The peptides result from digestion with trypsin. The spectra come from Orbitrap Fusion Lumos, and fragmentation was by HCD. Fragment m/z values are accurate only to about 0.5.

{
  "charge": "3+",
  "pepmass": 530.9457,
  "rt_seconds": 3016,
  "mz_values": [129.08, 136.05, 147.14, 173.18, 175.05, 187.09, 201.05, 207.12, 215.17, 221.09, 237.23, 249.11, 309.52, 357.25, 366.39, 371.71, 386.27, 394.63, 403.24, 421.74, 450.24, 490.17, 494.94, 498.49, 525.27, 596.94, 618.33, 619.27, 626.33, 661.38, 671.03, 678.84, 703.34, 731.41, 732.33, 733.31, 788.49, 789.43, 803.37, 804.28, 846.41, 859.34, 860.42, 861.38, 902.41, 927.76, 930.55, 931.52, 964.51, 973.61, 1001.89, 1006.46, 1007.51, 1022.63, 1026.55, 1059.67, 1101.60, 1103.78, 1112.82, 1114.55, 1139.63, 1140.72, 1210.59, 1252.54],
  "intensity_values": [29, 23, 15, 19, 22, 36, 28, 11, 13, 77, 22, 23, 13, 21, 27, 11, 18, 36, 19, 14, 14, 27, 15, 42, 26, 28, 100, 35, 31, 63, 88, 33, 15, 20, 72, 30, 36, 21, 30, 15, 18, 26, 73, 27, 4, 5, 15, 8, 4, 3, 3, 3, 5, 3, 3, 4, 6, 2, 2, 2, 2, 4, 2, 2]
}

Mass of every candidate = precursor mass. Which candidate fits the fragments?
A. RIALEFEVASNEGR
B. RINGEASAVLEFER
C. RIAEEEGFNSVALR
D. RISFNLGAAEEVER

RISFNLGAAEEVER, listed as D.

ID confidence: 99%
Labelled peaks: a1 (129.08), b2++ (136.05), y1 (175.05), b5++ (309.52), b3 (357.25), b6++ (366.39), b7++ (394.63), y3 (403.24), parent-H2O+++ (525.27), b5 (618.33), b5 isotope (619.27), y5 or y12++ (661.38), b6 (731.41), y6 (732.33), y6 isotope (733.31), b7 (788.49), b7 isotope (789.43), y7 (803.37), y7 isotope (804.28), b8 (859.34), y8 (860.42), y8 isotope (861.38), b9 (930.55), b9 isotope (931.52), y9 (973.61), b10 (1059.67)